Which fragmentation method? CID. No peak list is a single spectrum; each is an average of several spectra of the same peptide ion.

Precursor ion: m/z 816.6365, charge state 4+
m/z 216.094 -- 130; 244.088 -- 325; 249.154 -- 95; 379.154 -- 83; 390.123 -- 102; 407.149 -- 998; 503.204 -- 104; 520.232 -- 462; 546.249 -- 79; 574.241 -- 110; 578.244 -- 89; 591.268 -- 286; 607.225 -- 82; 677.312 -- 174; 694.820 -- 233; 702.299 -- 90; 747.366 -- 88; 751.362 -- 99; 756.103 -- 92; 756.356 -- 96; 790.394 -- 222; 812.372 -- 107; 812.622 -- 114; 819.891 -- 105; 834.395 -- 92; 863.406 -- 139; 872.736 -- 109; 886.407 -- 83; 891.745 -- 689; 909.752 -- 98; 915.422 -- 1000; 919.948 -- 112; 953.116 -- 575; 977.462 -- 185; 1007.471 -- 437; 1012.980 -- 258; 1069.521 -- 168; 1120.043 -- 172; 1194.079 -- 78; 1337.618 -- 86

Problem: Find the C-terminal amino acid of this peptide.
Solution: R = arginine.

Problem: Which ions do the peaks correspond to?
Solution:
ion	m/z
a2	216.094
b2	244.088
a3	379.154
b3-NH3	390.123
b3	407.149
b4-NH3	503.204
b4	520.232
b5-NH3	574.241
y5	578.244
b5	591.268
y6	677.312
y12 2+	694.820
y13 2+	751.362
y7	790.394
precursor-NH3 4+	812.372
precursor-NH3 4+ M+1	812.622
y14 2+	819.891
y22 3+	834.395
y15 2+	863.406
y23 3+	872.736
y24 3+	891.745
y25 3+	915.422
y16 2+	919.948
y26 3+	953.116
y17 2+	977.462
y27 3+	1007.471
y18 2+	1012.980
y19 2+	1069.521
y20 2+	1120.043

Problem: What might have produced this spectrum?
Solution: NEYLAGDDFTLADLSHLPNSHYIVNSSDR
Reliability: 0.99

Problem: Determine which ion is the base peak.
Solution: The annotation at m/z 915.422 is y25 3+, which stands for the last 25 residues (AGDDFTLADLSHLPNSHYIVNSSDR), charge 3+.

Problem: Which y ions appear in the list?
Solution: y5, y6, y7, y12, y13, y14, y15, y16, y17, y18, y19, y20, y22, y23, y24, y25, y26 and y27.